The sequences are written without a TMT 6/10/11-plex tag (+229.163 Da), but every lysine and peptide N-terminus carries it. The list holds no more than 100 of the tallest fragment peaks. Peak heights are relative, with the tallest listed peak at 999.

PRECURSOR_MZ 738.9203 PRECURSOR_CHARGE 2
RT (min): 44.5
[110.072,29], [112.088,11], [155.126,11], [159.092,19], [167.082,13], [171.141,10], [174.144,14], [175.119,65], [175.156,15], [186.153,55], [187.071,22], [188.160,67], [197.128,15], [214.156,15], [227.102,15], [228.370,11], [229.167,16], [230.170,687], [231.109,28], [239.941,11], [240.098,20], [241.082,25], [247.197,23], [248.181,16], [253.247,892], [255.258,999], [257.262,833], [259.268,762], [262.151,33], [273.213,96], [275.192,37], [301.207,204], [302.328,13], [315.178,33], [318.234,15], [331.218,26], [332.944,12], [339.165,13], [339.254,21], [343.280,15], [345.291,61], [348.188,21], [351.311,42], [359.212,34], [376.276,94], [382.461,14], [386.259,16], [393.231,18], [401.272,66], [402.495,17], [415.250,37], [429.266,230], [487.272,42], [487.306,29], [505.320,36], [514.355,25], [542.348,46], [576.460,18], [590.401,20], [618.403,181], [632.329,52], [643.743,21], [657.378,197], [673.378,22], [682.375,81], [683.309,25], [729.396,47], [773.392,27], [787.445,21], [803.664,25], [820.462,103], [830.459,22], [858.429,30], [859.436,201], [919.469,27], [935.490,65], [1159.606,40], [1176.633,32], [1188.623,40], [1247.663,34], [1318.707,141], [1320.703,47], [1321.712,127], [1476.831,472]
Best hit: AQLDSDKEL
Conf.: 0.95
Other candidates: none in contention
Elemental formula: C58[13C]8H111N13[15N]2O22 | Calculated mass: 1475.8237 Da | Error: +1.6 ppm | Matched intensity: 33% | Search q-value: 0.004 | Source protein: Protein disulfide-isomerase 5-1 (KIW84_057671, A0A9D4X2U9) | Taxon: Pisum sativum | Measured neutral mass: 1475.826 Da
Peak identities: 230.170 (whole tag); 1476.831 (p+); 429.266 (b2+); 301.207 (b1+); 859.436 (b6+); 657.378 (b4+); 618.403 (y3+); 820.462 (y5+); 273.213 (a1+); 401.272 (a2+); 935.490 (y6+); 542.348 (b3+); 1159.606 (y8-NH3+); 1176.633 (y8+); 514.355 (a3+); 673.378 (b8++)

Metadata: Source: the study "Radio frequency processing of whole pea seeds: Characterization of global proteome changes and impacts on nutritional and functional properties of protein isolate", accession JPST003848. The sample analysed here came from Lathyrus oleraceus subsp. oleraceus. Sample details: material: seed protein isolate. The protease here was trypsin. Spectrometer: Q Exactive.